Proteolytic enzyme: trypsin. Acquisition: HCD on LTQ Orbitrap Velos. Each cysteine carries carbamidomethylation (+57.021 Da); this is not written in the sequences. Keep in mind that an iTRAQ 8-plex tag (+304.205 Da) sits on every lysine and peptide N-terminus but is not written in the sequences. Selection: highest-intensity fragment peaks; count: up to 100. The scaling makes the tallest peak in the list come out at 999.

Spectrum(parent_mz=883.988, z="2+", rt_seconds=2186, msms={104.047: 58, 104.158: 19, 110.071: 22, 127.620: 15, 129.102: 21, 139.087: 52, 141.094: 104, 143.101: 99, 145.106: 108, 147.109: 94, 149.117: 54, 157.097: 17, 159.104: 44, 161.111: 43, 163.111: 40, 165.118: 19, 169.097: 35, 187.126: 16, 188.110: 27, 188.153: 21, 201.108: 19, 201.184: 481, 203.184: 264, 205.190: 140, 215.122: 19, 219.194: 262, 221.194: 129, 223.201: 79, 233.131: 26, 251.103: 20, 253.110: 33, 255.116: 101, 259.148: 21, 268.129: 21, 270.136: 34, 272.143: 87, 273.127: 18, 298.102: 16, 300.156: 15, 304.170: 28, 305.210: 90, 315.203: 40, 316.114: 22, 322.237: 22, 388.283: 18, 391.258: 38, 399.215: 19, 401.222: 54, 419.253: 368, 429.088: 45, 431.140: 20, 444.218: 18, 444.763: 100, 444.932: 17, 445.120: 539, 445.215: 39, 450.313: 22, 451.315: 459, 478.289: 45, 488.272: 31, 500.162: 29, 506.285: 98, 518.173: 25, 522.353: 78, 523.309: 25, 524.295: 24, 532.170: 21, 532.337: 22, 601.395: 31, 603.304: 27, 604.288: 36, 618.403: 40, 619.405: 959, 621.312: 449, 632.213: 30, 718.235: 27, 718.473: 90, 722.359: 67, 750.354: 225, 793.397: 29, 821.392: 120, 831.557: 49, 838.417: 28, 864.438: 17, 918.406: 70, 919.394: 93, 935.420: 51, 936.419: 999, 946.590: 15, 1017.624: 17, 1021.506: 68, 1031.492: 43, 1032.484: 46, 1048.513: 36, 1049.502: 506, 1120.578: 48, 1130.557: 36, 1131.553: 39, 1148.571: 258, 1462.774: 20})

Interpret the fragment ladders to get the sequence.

A neutral mass of 1765.961 Da follows from the precursor at m/z 883.988 with charge 2+.

y series, read from the C-terminus, beginning at water plus a proton (19.018):
y1 451.315: +432.297 = K(+304.21)
y2 522.353: +71.038 = A
y3 619.405: +97.052 = P
y4 718.473: +99.068 = V
y5 831.557: +113.084 = L/I
y6 946.590: +115.033 = D
y7 1017.624: +71.034 = A
Subtracting the last y ion from MH+: 749.34 = an open gap

We read the b series from the N-terminus, starting from a proton (1.007):
b1 419.253: +418.246 = N with the terminal +304.21
b2 506.285: +87.032 = S
b3 621.312: +115.027 = D
b4 750.354: +129.042 = E
b5 821.392: +71.038 = A
b6 936.419: +115.027 = D
b7 1049.502: +113.083 = L/I
b8 1148.571: +99.069 = V
From the last b ion to the whole peptide (MH+ - H2O): 600.39 = an open gap

Spectrum assigned to NSDEADLVPAK (calc. 1765.967 Da). The masses do not tell L from I, so that choice is not read from the ladders.

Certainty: 0.99
Annotation: 451.315 (y1 +K), 522.353 (y2 +A), 619.405 (y3 +P), 718.473 (y4 +V), 831.557 (y5 +L), 946.590 (y6 +D), 1017.624 (y7 +A), 419.253 (b1 +N), 506.285 (b2 +S), 621.312 (b3 +D), 750.354 (b4 +E), 821.392 (b5 +A), 936.419 (b6 +D), 1049.502 (b7 +L), 1148.571 (b8 +V), 601.395 (y3-H2O), 488.272 (b2-H2O), 603.304 (b3-H2O), 604.288 (b3-NH3), 918.406 (b6-H2O), 919.394 (b6-NH3), 1031.492 (b7-H2O), 1032.484 (b7-NH3), 1130.557 (b8-H2O), 391.258 (a1), 478.289 (a2), 722.359 (a4), 793.397 (a5), 1021.506 (a7), 1120.578 (a8), 169.097 (internal-PA), 298.102 (internal-DEA-H2O), 300.156 (internal-ADL), 316.114 (internal-DEA), 399.215 (internal-ADLV), 431.140 (internal-DEAD), 305.210 (tag ion), 1131.553 (b8-H2O iso1)